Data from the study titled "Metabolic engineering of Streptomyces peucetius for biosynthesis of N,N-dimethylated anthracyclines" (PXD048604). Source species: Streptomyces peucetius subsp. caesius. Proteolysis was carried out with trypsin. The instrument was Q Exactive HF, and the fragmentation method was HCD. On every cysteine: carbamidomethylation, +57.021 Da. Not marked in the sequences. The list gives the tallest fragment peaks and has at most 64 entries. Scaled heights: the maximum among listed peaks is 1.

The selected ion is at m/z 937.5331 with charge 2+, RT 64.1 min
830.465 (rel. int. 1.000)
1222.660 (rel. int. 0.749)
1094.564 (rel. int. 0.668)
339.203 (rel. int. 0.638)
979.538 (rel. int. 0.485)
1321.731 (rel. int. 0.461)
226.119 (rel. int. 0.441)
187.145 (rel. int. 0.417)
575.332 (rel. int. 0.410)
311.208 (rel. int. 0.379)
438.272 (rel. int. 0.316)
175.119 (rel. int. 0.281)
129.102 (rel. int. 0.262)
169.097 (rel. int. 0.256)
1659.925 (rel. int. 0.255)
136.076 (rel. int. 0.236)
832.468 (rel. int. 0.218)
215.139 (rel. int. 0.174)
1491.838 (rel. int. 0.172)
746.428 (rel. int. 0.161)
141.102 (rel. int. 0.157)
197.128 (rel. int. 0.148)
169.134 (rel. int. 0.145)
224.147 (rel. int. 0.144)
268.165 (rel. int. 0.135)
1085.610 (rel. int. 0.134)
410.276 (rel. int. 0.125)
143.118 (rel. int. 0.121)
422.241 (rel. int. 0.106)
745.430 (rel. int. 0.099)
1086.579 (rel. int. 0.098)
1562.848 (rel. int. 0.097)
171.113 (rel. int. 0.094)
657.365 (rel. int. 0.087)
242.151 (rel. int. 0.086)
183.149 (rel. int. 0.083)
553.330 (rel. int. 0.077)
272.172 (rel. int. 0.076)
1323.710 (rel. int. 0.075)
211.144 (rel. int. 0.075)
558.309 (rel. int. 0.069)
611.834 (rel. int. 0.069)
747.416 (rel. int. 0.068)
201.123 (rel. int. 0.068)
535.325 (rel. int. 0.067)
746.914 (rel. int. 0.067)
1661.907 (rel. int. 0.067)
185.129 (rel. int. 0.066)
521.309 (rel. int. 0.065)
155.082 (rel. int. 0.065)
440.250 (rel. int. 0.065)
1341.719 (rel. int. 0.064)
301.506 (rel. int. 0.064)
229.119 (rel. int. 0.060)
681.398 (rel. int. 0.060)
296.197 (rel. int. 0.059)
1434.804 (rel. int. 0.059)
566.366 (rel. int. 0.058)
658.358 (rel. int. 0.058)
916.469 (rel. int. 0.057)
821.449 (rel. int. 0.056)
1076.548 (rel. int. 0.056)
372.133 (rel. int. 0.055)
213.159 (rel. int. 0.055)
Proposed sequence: TLPAGLVKDFSGLPGFVR
Match probability: 0.99
Chemical formula: C88H140N22O23; Calculated monoisotopic mass: 1873.0462 Da; Error: +2.9 ppm; Matched intensity: 76%; Backbone bonds with an ion: 11 of 17; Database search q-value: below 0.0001; Measured neutral mass: 1873.052 Da; Stretches of unproven order: T1-L2, P3-A4, G12-L13, P14-V17
Identified fragments:
141.102 → internal PA-CO
143.118 → internal GL-CO
155.082 → internal PG
169.097 → internal PA
171.113 → internal GL
175.119 → y1
183.149 → internal LP-CO
187.145 → a2
197.128 → b2-H2O
211.144 → internal LP
213.159 → internal LV
215.139 → b2
226.119 → internal PAG
242.151 → internal AGL
268.165 → internal GLP
339.203 → internal LPAG
422.241 → b5-H2O
438.272 → internal PAGLV
440.250 → b5
535.325 → b6-H2O
553.330 → b6
558.309 → y5-NH3
566.366 → internal PAGLVK
575.332 → y5
611.834 → y11^2+
745.430 → y7
746.428 → y14^2+
830.465 → y16^2+
832.468 → y8
979.538 → y9
1076.548 → y10-H2O
1094.564 → y10
1222.660 → y11
1321.731 → y12
1434.804 → y13
1491.838 → y14
1659.925 → y16